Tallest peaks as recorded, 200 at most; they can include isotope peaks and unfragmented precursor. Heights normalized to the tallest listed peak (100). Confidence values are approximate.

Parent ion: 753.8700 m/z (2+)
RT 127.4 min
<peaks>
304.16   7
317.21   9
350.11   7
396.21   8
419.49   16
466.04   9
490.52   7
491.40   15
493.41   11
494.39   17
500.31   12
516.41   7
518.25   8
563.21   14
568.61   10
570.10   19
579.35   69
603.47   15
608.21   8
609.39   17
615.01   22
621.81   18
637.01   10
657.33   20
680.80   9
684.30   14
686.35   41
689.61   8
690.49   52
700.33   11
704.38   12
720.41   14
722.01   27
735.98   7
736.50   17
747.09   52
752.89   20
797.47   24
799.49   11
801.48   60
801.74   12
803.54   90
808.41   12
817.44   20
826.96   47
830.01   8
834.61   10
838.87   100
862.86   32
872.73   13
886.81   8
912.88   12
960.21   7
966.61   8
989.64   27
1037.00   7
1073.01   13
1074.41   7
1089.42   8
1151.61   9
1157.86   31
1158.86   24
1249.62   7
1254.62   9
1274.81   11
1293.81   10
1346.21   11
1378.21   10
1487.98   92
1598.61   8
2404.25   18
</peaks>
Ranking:
1) EGYPAWLSIANTGK	99%
Formula: C69H103N17O21
Calculated monoisotopic mass: 1505.7514 Da
Matched intensity: 32%
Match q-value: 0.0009
From protein: Ig domain-containing protein (dnl_40960, A0A975GHS4)
Species: Desulfonema limicola
Measured neutral mass: 1505.725 Da
Order taken from the database: G2-Y3, P4-A5, N11-K14
Matched peaks:
* 419.49 = y4
* 490.52 = y5 +A
* 603.47 = y6 +I
* 690.49 = y7 +S
* 803.54 = y8 +L
* 989.64 = y9 +W
* 1157.86 = y11 +PA
* 579.35 = y11^2
* 689.61 = y13^2 +GY
* 350.11 = b3 +EGY
* 518.25 = b5 +PA
* 704.38 = b6 +W
* 817.44 = b7 +L
* 500.31 = b5-H2O
* 686.35 = b6-H2O
* 799.49 = b7-H2O
* 1158.86 = y11 M+1

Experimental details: Sample: Desulfonema limicola str. Jadebusen. Sample details: strain: Jadebusen; material: cells; extract: whole-cell urea/thiourea lysate, tryptic in-solution digest (shotgun). The proteins were cleaved with trypsin. Measurements were performed with Bruker Daltonics amaZon series as the instrument. Fragment tolerance: 0.5 m/z.